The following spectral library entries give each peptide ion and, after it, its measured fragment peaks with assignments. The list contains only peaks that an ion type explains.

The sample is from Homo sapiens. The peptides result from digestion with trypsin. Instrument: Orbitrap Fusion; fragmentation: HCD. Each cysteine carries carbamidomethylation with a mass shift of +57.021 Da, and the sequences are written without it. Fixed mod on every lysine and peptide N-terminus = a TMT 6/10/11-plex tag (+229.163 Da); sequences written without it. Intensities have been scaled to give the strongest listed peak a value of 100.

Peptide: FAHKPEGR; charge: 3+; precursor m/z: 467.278
{110.071, 28} imm. H
{175.119, 43} y1
{230.170, 90} tag ion
{232.140, 100} y2
{361.183, 23} y3
{377.239, 19} b1
{441.209, 17} y4-NH3
{448.276, 25} b2
{458.237, 43} y4
{461.604, 15} precursor-NH3+++
{471.800, 78} b4++
{476.780, 18} y6++
{512.299, 31} y7++
{584.848, 65} b6++
Estimated confidence: confident, 99%

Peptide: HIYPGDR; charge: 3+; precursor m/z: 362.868
{110.071, 4} imm. H
{136.076, 62} imm. Y
{155.082, 2} int(PG)
{158.092, 5} y1-NH3
{175.119, 24} y1
{184.118, 6} b1++
{222.614, 7} y4++
{230.170, 33} tag ion
{270.108, 5} int(PGD)
{273.120, 3} y2-NH3
{330.141, 5} y3-NH3
{339.234, 19} a1
{347.167, 14} y3
{367.229, 100} b1
{427.193, 10} y4-NH3
{444.220, 53} y4
{452.318, 7} a2
{480.313, 26} b2
{607.284, 5} y5
Estimated confidence: confident, 99%

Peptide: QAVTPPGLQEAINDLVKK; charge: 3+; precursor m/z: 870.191
{230.170, 33} tag ion
{330.234, 8} a1
{358.229, 25} b1
{376.276, 25} y1
{429.266, 29} b2
{473.347, 28} y4++
{528.334, 52} b3
{587.883, 8} y6++
{611.374, 9} b4-H2O
{622.320, 12} int(PPGLQE)
{629.382, 100} b4
{644.424, 8} y7++
{679.943, 11} y8++
{733.536, 19} y2
{744.466, 9} y9++
{808.496, 8} y10++
{832.603, 10} y3
{864.192, 9} precursor-H2O+++
{864.521, 36} precursor-NH3+++
{880.507, 12} b7
{942.074, 14} y13++
{945.687, 15} y4
{982.089, 9} y14-NH3++
{990.599, 92} y14++
{993.596, 19} b8
{1041.123, 25} y15++
{1060.713, 11} y5
{1117.151, 11} b17++
{1126.174, 10} y17++
{1174.755, 32} y6
{1287.843, 11} y7
{1358.877, 10} y8
{1487.926, 8} y9
Estimated confidence: confident, 99%